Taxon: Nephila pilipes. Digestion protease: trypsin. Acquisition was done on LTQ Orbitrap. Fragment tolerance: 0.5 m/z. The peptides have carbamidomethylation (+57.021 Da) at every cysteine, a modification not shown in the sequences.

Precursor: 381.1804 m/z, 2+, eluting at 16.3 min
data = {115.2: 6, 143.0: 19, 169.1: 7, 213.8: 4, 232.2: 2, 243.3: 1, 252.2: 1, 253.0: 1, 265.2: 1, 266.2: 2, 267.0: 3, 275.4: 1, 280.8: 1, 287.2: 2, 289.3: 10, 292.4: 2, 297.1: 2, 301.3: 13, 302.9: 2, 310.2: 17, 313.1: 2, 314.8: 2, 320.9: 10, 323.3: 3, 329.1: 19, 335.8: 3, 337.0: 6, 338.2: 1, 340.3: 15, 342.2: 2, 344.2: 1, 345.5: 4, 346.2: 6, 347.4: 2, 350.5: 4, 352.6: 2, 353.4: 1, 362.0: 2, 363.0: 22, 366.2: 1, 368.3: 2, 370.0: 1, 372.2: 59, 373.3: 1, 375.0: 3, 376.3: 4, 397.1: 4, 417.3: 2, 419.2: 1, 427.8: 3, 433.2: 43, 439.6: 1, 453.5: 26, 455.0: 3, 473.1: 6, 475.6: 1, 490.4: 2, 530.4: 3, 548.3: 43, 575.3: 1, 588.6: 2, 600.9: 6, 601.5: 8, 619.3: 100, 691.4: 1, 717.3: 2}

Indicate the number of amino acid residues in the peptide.
The peptide has 9 residues.

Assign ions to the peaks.
- y7, 619.3
- prec-H2O^2, 372.2
- y5, 433.2
- y6, 548.3
- b2, 143.0
- b4, 329.1
- y7^2, 310.2
- y3, 289.3
- a2, 115.2
- b6, 473.1
- y4, 376.3
- b6-H2O, 455.0
- y2, 232.2
- b5-H2O, 368.3

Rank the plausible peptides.
1) AAADGSGGR, probability 0.99

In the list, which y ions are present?
y2, y3, y4, y5, y6 and y7.

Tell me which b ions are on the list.
b2, b4 and b6.

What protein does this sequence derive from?
Major ampullate spidroin 3C variant 1 (MaSp3C1, A0A8X6USJ2), residues 2025 to 2033; it is shared, with other genes numbering 1.

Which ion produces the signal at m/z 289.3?
m/z 289.3 is identified as y3, representing the last 3 residues (GGR), charge 1+.